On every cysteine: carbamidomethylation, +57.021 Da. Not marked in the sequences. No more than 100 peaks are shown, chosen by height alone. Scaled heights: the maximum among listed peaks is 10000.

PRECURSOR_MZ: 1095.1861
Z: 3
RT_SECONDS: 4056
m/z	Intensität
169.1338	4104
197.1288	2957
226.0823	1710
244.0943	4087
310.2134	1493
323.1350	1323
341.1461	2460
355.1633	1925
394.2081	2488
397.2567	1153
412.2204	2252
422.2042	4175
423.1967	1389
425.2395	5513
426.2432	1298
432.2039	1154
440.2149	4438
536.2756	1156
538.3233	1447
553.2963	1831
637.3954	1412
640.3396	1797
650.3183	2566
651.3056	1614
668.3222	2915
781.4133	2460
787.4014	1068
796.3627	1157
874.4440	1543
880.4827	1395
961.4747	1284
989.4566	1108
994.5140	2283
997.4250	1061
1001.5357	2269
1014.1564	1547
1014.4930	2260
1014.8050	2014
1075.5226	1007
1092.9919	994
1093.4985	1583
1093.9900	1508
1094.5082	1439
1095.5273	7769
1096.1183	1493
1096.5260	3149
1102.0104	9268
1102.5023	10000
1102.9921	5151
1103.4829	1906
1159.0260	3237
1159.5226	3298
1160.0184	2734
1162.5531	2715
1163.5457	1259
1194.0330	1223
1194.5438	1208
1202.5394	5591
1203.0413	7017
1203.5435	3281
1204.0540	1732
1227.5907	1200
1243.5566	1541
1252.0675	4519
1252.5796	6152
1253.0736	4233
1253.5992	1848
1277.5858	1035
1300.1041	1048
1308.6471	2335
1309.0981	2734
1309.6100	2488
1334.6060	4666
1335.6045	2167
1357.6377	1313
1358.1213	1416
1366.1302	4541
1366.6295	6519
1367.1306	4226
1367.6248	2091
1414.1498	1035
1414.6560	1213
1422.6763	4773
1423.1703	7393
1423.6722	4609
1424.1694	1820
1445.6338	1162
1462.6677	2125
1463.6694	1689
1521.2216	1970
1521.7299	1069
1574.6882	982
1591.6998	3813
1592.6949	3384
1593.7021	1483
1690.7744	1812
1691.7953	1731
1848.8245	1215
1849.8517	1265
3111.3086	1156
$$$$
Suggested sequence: ENPVLDIVSNPEQSAVEQGDSNSSFNEHLK
Reliability: high
Mods: none | Chemical formula: C138H215N39O54 | Monoisotopic mass: 3282.5277 Da | Precursor mass error: +2.7 ppm | Intensity explained: 80% | Bond coverage: 22 of 29 | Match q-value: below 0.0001 | Measured neutral mass: 3282.536 Da | Residues whose order the peaks leave open: E1-N2, P11-Q13, S14-A15, N26-E27, H28-K30
Peak assignments:
ion	m/z
int. PV-CO	169.1338
int. PV	197.1288
b2-H2O	226.0823
b2	244.0943
int. PVL	310.2134
b3-H2O	323.1350
b3	341.1461
int. PEQ	355.1633
y6 2+	394.2081
y3	397.2567
a4	412.2204
b4-H2O	422.2042
b4-NH3	423.1967
int. PVLD	425.2395
int. PVLD M+1	426.2432
b4	440.2149
b5-NH3	536.2756
int. PVLDI	538.3233
b5	553.2963
int. PVLDIV	637.3954
y5	640.3396
b6-H2O	650.3183
b6-NH3	651.3056
b6	668.3222
b7	781.4133
y6	787.4014
y14 2+	796.3627
y7	874.4440
b8	880.4827
y8	961.4747
y28 3+	1014.1564
y28 3+ M+1	1014.4930
y9	1075.5226
y20-H2O 2+	1092.9919
y20-NH3 2+	1093.4985
y20 2+	1102.0104
y20 2+ M+1	1102.5023
y21 2+	1159.0260
y21 2+ M+1	1159.5226
y21 2+ M+2	1160.0184
y10	1162.5531
y22-NH3 2+	1194.0330
y22-NH3 2+ M+1	1194.5438
y22 2+	1202.5394
y22 2+ M+1	1203.0413
y22 2+ M+2	1203.5435
y22 2+ M+3	1204.0540
y23-NH3 2+	1243.5566
y23 2+	1252.0675
y23 2+ M+1	1252.5796
y23 2+ M+2	1253.0736
y11	1277.5858
y24-NH3 2+	1300.1041
y12	1334.6060
y12 M+1	1335.6045
y25-NH3 2+	1357.6377
y25 2+	1366.1302
y25 2+ M+1	1366.6295
y25 2+ M+2	1367.1306
y25 2+ M+3	1367.6248
y26-NH3 2+	1414.1498
y26-NH3 2+ M+1	1414.6560
y26 2+	1422.6763
y26 2+ M+1	1423.1703
y26 2+ M+2	1423.6722
y26 2+ M+3	1424.1694
y13-NH3	1445.6338
y13	1462.6677
y13 M+1	1463.6694
y14-NH3	1574.6882
y14	1591.6998
y14 M+1	1592.6949
y14 M+2	1593.7021
y15	1690.7744
y17	1848.8245

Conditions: The biological source of the sample is Mus musculus. Sample details: material: primary myoblasts; genotype: floxed control (Tnf flox); time: 2 days differentiation; extract: nuclear protein fraction. Enzyme: trypsin. Instrument and fragmentation method: Orbitrap Exploris 480, HCD.